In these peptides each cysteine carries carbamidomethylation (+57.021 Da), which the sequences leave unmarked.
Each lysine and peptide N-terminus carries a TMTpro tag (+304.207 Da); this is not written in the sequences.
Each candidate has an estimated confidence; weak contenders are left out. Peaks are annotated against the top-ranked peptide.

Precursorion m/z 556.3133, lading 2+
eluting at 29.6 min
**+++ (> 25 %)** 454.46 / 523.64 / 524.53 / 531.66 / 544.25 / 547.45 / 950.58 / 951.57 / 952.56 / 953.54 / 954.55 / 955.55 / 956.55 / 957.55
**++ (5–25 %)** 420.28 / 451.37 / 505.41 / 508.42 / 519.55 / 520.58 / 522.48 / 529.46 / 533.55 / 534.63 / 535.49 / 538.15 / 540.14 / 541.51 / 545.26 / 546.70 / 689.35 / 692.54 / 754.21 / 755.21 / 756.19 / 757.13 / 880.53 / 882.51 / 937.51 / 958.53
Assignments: 880.53: b6, 937.51: b7, 547.45: prec-H2O++
Peptide matches:
  GFQSGVGR 60%

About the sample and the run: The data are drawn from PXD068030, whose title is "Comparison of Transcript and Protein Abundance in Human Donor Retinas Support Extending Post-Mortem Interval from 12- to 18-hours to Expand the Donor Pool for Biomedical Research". This one is from Homo sapiens. The study tested whether extending the post-mortem interval from 12 to 18 hours changes transcript and protein abundance in human donor retinas. Paired eyes from 7 donors were used: the right eye retina was preserved at 12 hours and the left eye at 18 hours. Proteins were measured by TMTpro 16-plex quantitative proteomics, with all samples in one multiplex split into high-pH fractions. Conditions of this sample: material: retina (macular punch inferior to fovea); mixed in multiplex: post-mortem interval 12 h and 18 h, 7 donors; fraction: high pH fraction 22% acetonitrile. Digestion was done with trypsin. Recorded with CID fragmentation (instrument: Orbitrap Eclipse). The fragment scans are low resolution (about ±0.5 m/z).